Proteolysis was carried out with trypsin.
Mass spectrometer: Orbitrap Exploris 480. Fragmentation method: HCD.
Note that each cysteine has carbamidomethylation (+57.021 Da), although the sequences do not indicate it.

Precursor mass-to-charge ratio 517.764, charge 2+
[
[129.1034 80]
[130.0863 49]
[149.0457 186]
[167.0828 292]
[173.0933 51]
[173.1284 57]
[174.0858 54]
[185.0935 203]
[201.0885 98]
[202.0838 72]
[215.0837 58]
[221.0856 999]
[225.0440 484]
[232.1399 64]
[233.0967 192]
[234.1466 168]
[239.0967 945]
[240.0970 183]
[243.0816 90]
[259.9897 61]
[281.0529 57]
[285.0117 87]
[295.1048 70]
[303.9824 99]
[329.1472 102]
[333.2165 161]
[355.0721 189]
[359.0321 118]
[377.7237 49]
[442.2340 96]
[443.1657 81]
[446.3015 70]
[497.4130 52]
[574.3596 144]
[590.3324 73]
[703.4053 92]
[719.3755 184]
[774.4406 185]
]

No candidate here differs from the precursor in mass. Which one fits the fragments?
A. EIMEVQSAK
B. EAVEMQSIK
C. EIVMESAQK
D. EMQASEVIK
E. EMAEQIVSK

EMAEQIVSK (E). How many b and y ions does each candidate match? 0 for A, 1 for B, 0 for C, 1 for D and 6 for E.

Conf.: high
Annotation: {"129.1034": "y1-H2O", "130.0863": "y1-NH3", "233.0967": "a2", "234.1466": "y2", "243.0816": "b2-H2O", "333.2165": "y3", "443.1657": "b4-H2O", "446.3015": "y4", "574.3596": "y5", "703.4053": "y6", "774.4406": "y7"}